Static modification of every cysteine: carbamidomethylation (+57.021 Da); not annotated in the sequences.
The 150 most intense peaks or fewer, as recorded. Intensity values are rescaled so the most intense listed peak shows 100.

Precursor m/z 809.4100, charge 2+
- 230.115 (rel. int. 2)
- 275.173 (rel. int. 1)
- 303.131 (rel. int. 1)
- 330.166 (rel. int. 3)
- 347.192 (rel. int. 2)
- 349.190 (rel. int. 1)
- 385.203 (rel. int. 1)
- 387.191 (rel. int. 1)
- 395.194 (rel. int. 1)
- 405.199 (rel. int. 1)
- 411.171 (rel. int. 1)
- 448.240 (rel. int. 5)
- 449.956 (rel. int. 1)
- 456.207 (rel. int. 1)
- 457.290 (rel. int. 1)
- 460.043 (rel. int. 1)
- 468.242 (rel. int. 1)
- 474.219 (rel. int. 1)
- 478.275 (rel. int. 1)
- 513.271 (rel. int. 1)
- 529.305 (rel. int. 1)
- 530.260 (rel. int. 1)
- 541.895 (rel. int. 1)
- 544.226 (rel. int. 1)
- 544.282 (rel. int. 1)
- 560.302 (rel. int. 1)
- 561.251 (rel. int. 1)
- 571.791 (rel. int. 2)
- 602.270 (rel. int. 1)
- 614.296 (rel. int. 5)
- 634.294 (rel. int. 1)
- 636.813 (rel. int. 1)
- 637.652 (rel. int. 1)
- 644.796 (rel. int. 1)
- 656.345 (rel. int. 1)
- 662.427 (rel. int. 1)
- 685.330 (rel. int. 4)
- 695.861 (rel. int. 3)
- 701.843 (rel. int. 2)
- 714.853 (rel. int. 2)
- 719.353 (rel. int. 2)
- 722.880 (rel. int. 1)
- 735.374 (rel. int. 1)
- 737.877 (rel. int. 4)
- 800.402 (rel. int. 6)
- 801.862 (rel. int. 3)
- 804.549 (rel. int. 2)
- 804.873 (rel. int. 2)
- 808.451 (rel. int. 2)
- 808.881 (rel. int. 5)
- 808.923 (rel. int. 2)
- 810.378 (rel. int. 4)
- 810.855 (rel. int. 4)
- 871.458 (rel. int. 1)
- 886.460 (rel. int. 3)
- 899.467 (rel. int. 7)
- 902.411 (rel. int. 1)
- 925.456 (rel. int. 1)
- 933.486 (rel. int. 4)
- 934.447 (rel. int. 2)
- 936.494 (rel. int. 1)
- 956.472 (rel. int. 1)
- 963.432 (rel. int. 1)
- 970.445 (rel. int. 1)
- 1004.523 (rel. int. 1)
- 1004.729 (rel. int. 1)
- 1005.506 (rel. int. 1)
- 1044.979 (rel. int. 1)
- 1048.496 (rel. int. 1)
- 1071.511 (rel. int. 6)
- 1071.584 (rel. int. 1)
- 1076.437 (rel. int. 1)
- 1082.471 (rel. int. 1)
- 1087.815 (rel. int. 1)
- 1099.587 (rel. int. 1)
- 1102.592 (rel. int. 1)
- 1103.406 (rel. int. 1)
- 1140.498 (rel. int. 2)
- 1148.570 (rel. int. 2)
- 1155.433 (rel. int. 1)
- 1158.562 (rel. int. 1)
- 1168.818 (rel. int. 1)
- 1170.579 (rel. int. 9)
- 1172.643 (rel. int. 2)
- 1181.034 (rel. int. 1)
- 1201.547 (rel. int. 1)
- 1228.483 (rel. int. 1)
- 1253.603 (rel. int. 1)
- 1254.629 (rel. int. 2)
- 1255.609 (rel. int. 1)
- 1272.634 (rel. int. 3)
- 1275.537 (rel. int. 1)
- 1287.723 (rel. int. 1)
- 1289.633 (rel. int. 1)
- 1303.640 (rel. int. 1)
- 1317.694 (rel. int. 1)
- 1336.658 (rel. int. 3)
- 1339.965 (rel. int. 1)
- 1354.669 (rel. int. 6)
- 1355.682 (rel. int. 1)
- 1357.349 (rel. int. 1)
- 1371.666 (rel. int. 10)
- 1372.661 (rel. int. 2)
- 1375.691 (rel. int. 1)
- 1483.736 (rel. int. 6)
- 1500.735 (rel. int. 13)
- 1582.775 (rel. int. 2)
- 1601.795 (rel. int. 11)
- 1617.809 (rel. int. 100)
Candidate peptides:
#1 YHEALAK[+86.0368]GDVTTQV	90%
Chemical formula: C71H112N18O25; Precursor error: +0.5 ppm; Bonds covered: 8 of 13; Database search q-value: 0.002; Protein: Superoxide dismutase [Mn], mitochondrial (Sod2, P09671); Position in protein: 69-82; Organism: Mus musculus; Peptide ends: one end was not made by the enzyme
Peak assignments: 330.166 -> y3-NH3, 347.192 -> y3, 448.240 -> y4, 614.296 -> b5, 685.330 -> b6, 719.353 -> y7, 800.402 -> parent-H2O(2+), 899.467 -> b7, 933.486 -> y8, 1004.523 -> y9, 1071.511 -> b9, 1170.579 -> b10, 1317.694 -> y12, 1354.669 -> b12-H2O, 1355.682 -> b12-H2O 13C, 1500.735 -> b13, 1617.809 -> parent

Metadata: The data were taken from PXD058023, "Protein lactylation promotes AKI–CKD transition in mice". The biological material was derived from Mus musculus. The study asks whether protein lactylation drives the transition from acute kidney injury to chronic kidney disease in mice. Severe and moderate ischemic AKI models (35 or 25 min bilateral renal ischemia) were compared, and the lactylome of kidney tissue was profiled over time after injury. Experimental condition: material: kidney. Digestion was done with trypsin. Tandem mass spectra were obtained on timsTOF Pro. Fragments with a clear isotope pattern were recalculated as singly charged ions.